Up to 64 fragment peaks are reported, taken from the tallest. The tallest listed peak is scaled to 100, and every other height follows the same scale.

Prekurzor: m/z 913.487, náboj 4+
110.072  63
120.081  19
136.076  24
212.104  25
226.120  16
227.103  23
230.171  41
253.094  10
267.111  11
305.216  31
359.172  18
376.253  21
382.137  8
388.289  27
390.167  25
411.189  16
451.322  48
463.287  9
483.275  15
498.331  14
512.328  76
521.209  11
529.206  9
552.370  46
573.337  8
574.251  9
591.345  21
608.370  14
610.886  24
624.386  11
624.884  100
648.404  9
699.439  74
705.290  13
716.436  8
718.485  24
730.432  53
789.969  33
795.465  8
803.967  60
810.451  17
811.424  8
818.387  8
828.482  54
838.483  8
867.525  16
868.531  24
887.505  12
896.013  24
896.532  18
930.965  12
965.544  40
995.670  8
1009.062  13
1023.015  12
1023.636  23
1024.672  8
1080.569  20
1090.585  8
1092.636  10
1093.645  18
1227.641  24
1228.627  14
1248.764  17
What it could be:
1. [TMTpro]-ASQK[TMTpro]PQPNFPSPEYMIFDHEFTK[TMTpro] (firm)
Modified residues: a TMTpro tag on the N-terminus, a TMTpro tag on K4 and a TMTpro tag on K23
Explained intensity: 74%
Backbone bonds with an ion: 17 of 22
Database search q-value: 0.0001
Peaks accounted for:
110.072  63 = Imm-H
120.081  19 = Imm-F
136.076  24 = Imm-Y
212.104  25 = int PN
226.120  16 = int PQ
227.103  23 = int PE
230.171  41 = ?
253.094  10 = int DH
267.111  11 = int HE
305.216  31 = tag ion
359.172  18 = int PNF
376.253  21 = b1
382.137  8 = int DHE
388.289  27 = ?
390.167  25 = int PEY
411.189  16 = int PSPE
451.322  48 = y1
463.287  9 = b2
483.275  15 = y5²⁺
498.331  14 = ?
512.328  76 = b4²⁺
521.209  11 = int PEYM
529.206  9 = int FDHE
552.370  46 = y2
573.337  8 = b3-H2O
574.251  9 = int PSPEY
591.345  21 = b3
608.370  14 = ?
610.886  24 = ?
624.386  11 = ?
624.884  100 = b6²⁺
648.404  9 = int SQK[TMTpro]
699.439  74 = y3
705.290  13 = int PSPEYM
716.436  8 = ?
718.485  24 = ?
730.432  53 = b8²⁺
789.969  33 = ?
795.465  8 = ?
803.967  60 = b9²⁺
810.451  17 = ?
811.424  8 = ?
818.387  8 = ?
828.482  54 = y4
838.483  8 = ?
867.525  16 = ?
868.531  24 = ?
887.505  12 = b11-NH3²⁺
896.013  24 = b11²⁺
896.532  18 = ?
930.965  12 = y12²⁺
965.544  40 = y5
995.670  8 = ?
1009.062  13 = b13²⁺
1023.015  12 = y14²⁺
1023.636  23 = ?
1024.672  8 = ?
1080.569  20 = y6
1090.585  8 = b14²⁺
1092.636  10 = ?
1093.645  18 = ?
1227.641  24 = y7
1228.627  14 = ?
1248.764  17 = b6

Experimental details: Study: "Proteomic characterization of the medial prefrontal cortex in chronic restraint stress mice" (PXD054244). The sample was obtained from Mus musculus. Sample details: material: medial prefrontal cortex. Proteins were proteolysed with trypsin. What were the spectra measured on? Orbitrap Fusion Lumos.